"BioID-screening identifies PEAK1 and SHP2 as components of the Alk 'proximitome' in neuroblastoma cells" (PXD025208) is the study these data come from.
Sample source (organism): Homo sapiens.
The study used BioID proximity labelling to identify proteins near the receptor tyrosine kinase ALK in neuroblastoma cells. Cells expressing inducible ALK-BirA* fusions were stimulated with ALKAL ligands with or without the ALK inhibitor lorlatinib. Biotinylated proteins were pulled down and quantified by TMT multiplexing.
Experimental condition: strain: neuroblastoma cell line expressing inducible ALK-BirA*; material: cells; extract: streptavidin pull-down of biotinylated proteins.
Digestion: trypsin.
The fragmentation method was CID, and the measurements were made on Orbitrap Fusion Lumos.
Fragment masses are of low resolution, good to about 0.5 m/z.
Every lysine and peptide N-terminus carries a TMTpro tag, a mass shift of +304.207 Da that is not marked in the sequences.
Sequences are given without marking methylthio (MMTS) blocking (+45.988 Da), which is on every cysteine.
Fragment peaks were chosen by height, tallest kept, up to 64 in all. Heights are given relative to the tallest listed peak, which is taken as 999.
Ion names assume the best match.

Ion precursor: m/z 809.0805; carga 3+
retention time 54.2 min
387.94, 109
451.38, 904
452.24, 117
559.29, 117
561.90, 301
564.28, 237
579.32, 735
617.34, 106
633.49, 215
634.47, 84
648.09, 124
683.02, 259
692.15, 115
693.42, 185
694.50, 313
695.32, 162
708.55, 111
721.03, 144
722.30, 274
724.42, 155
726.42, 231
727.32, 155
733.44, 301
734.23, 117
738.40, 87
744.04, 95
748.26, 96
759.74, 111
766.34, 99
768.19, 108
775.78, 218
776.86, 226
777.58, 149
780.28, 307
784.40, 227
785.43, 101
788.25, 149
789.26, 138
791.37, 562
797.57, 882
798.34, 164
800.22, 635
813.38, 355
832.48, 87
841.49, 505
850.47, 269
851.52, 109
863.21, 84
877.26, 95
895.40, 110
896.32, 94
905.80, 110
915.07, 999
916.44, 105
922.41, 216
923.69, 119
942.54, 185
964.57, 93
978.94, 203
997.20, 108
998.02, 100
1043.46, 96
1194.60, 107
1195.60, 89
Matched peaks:
y1 451.38
y1 iso1 452.24
y2 579.32
b4 633.49
b4 iso1 634.47
b11(2+) 692.15
y10(2+) 724.42
y3 726.42
b12-18(2+) 733.44
y4 813.38
b14-18(2+) 841.49
b14(2+) 850.47
b15-18(2+) 915.07
y5 942.54
y15(2+) 997.20
y6 1043.46
b9 1194.60
b9 iso1 1195.60
Ranked matches:
  GATVTEDSETSTESFQK 99%
Modified residues: only the fixed ones; Theoretical neutral mass: 2424.2153 Da; Precursor mass error: +1.8 ppm; Bonds covered: 10 of 16; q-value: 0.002; Protein: Ankyrin-2 (ANK2, Q01484); Protein's organism: Homo sapiens; Neutral mass: 2424.220 Da; Order not shown by the fragments: G1-A2, T3-V4, T5-D7, S8-E9, T10-S11